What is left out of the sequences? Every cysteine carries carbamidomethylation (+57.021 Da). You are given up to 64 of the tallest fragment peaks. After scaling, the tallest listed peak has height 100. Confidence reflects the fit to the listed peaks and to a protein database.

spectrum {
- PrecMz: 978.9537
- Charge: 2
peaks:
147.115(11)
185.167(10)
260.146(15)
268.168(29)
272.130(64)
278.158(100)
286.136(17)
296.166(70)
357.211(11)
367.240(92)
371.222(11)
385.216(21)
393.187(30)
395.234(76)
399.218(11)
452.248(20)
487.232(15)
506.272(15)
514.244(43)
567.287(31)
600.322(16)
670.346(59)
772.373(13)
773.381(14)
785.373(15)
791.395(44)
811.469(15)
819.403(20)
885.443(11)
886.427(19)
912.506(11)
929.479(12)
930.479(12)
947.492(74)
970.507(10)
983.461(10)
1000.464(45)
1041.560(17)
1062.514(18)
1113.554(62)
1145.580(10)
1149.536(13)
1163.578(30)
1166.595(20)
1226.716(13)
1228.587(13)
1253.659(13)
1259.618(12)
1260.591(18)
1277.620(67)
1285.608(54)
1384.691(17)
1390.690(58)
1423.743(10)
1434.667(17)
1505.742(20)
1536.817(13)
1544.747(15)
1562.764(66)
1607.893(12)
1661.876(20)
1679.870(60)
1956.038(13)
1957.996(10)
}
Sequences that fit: {"[-17.0265]-QALVGDINTDRPGMLDMK": "99%"}
PTMs: cyclisation to pyroglutamate on the N-terminus | Error: -26.4 ppm | Matched intensity: 64% | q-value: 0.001 | Source protein: Acyl-CoA binding domain containing 7 (ACBD7, A0A671UQK5)
Annotated peaks:
m/z 278.158: y2
m/z 367.240: a4
m/z 395.234: b4
m/z 947.492: y8
m/z 296.166: b3
m/z 1277.620: y11
m/z 1562.764: y14
m/z 272.130: internal VGD
m/z 1390.690: y12
m/z 791.395: y7
m/z 514.244: internal PGMLD
m/z 567.287: b6
m/z 393.187: y3
m/z 1163.578: y10
m/z 268.168: a3
m/z 385.216: internal LVGD
m/z 1166.595: b11
m/z 452.248: b5
m/z 1505.742: y13
m/z 1260.591: y11-NH3
m/z 1062.514: y9
m/z 1434.667: b14-NH3
m/z 487.232: internal NTDR
m/z 506.272: y4
m/z 1544.747: y14-H2O
m/z 260.146: y2-H2O
m/z 773.381: y7-H2O
m/z 930.479: y8-NH3
m/z 929.479: y8-H2O
m/z 1259.618: y11-H2O
m/z 399.218: internal PGML
m/z 147.115: y1
m/z 1145.580: y10-H2O

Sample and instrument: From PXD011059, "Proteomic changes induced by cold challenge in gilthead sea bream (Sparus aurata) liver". The sample analysed here came from Sparus aurata. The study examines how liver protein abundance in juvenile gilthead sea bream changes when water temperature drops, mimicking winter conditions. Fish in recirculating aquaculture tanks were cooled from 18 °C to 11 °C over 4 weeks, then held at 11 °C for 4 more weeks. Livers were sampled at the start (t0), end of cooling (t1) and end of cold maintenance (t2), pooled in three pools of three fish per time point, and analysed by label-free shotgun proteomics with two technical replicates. The protein sample was treated with trypsin for digestion. The instrument used was Q-Tof Ultima.